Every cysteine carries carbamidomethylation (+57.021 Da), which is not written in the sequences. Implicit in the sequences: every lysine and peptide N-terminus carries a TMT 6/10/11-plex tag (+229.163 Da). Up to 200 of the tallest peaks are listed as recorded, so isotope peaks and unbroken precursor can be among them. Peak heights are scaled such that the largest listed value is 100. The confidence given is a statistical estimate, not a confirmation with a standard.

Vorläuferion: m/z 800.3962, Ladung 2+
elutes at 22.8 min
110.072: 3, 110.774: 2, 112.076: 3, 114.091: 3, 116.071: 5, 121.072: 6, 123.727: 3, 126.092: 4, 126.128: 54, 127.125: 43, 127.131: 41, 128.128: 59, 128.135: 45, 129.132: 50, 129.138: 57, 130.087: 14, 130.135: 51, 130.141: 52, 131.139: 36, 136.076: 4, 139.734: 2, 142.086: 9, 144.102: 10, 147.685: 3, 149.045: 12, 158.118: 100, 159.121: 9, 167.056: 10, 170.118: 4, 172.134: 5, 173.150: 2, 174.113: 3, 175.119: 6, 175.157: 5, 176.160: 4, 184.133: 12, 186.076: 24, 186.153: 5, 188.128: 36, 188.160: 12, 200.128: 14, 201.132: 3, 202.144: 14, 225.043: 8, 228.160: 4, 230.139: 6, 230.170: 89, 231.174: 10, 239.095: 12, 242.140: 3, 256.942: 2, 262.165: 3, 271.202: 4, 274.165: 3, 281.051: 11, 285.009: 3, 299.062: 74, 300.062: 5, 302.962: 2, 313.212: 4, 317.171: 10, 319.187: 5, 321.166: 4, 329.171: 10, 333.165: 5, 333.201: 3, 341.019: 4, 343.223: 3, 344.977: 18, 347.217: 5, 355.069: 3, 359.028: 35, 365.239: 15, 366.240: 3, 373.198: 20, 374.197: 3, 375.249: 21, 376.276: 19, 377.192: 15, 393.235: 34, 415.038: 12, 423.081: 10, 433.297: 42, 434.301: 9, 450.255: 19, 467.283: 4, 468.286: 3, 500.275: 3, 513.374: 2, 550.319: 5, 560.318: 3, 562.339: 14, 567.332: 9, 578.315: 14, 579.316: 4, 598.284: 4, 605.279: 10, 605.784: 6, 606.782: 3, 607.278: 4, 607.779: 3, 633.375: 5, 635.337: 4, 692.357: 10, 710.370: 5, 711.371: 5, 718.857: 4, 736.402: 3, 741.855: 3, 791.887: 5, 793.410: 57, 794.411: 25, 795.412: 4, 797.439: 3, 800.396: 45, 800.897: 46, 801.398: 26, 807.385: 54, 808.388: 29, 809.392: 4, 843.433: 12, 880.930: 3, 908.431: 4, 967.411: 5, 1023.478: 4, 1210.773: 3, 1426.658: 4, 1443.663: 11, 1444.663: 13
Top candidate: YGQGGN(deam)CAEGK
Assignment confidence: high
Mods: deamidation on N6
Formula: C61[13C]8H108N16[15N]2O23S
Calculated monoisotopic mass: 1598.7765 Da
Intensity explained: 58%
Annotated peaks:
| m/z | ion |
|---|---|
| 376.276 | y1 |
| 433.297 | y2 |
| 562.339 | y3 |
| 633.375 | y4 |
| 793.410 | y5 |
| 908.431 | y6 |
| 393.235 | b1 |
| 450.255 | b2 |
| 578.315 | b3 |
| 635.337 | b4 |
| 692.357 | b5 |
| 807.385 | b6 |
| 967.411 | b7 |
| 365.239 | a1 |
| 550.319 | a3 |
| 791.887 | precursor-NH3^2 |
| 800.396 | precursor^2 |
| 136.076 | imm. Y |
| 230.170 | cleaved tag |
| 126.128 | tag reporter |
| 127.125 | tag reporter |
| 127.131 | tag reporter |
| 128.128 | tag reporter |
| 128.135 | tag reporter |
| 129.132 | tag reporter |
| 129.138 | tag reporter |
| 130.135 | tag reporter |
| 130.141 | tag reporter |
| 131.139 | tag reporter |
| 231.174 | cleaved tag iso1 |
| 366.240 | a1 iso1 |
| 434.301 | y2 iso1 |
| 579.316 | b3 iso1 |
| 794.411 | y5 iso1 |
| 795.412 | y5 iso2 |
| 800.897 | precursor^2 iso1 |
| 801.398 | precursor^2 iso2 |
| 808.388 | b6 iso1 |
| 809.392 | b6 iso2 |

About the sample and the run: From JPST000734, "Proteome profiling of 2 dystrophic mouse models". Sample species: Mus musculus. The sample: strain: C57BL/6 background; material: tibialis anterior muscle; health: mixed: healthy and Duchenne muscular dystrophy models; multiplexed genotypes: wild type, mdx, mdx52 (3 mice each); fraction: IEF fraction 27. Proteins were digested with trypsin. Instrument: Q Exactive, HCD.